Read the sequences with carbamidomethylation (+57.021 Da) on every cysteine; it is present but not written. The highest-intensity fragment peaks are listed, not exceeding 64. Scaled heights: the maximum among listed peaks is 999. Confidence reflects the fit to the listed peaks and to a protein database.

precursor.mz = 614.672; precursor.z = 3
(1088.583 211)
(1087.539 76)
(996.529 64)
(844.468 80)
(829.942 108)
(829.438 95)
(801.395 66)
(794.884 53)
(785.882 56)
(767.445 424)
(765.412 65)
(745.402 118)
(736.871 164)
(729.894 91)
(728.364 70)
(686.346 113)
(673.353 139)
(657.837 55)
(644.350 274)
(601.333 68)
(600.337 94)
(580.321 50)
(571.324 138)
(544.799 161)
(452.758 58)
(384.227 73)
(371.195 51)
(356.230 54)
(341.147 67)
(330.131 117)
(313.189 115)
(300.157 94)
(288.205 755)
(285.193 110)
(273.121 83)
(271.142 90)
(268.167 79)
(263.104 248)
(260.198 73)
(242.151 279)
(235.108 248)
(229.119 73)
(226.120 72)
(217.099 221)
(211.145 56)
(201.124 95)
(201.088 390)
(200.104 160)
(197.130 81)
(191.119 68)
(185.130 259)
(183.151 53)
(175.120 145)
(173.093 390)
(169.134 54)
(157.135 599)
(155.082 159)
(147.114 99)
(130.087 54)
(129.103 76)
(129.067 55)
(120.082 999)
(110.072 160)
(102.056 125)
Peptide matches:
1) ALGAALDAAPSHPVPADLR [99%]
Molecular formula: C81H132N24O25
Matched intensity: 45%
Bond coverage: 12 of 18
From protein: Long-chain fatty acid transport protein 5 (SLC27A5, Q9Y2P5)
Precursor neutral mass: 1840.994 Da
Explained peaks: H immonium 110.072, a2 157.135, y1 175.120, b2 185.130, internal GAA 200.104, b3 242.151, internal VPA 268.167, a4 285.193, y2 288.205, internal ALD 300.157, b4 313.189, a5 356.230, internal AALD 371.195, b5 384.227, y8++ 452.758, y10++ 544.799, y5 571.324, y11++ 580.321, y13++ 673.353, y14++ 729.894, y15++ 765.412, y7 767.445, y17++ 829.438, y17++ iso1 829.942, y10 1088.583

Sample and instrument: The sample analysed here came from Homo sapiens. The sample: method: Q Exactive, LC-MS/MS. The technique used to fragment the peptides was HCD.